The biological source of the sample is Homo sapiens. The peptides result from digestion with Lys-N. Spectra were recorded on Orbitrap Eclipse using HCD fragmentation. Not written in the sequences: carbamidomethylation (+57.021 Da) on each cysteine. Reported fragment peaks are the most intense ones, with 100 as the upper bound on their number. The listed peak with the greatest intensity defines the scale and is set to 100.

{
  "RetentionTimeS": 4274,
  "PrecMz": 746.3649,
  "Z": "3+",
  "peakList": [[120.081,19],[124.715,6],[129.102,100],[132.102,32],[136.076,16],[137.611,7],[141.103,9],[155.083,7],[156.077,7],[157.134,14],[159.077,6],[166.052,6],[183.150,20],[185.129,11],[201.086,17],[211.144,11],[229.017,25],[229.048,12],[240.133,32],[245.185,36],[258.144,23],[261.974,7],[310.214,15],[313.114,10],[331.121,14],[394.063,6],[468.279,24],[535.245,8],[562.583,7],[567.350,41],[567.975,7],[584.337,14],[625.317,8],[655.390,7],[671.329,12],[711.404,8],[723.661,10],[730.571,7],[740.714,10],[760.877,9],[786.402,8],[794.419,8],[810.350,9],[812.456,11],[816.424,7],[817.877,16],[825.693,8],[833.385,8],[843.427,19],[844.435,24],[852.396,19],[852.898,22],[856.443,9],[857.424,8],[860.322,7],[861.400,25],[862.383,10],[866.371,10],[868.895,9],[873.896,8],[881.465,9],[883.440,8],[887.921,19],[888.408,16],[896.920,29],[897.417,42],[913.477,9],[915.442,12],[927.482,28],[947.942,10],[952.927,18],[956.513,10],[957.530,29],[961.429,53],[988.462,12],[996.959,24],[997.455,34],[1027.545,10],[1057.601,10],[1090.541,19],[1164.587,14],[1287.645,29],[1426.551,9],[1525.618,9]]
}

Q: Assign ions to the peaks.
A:
961.429 b18(2+)
897.417 b17(2+)+i
567.350 b5
245.185 y2
997.455 b19(2+)+i
240.133 b2-H2O
132.102 y1
896.920 b17(2+)
927.482 b9
861.400 b16(2+)
996.959 b19(2+)
468.279 b4
258.144 b2
852.898 b16-NH3(2+)
852.396 b16-H2O(2+)
1090.541 b10
887.921 b17-H2O(2+)
952.927 b18-NH3(2+)
136.076 Imm-Y
888.408 b17-NH3(2+)
817.877 b15(2+)
310.214 int(PIV)
812.456 b8
711.404 b7

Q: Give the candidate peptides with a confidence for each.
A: {"KEPIVGSTDYGKDEDSAEALL": "98%"}

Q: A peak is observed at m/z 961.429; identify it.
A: m/z 961.429 = b18(2+); the first 18 residues (KEPIVGSTDYGKDEDSAE), charge 2+.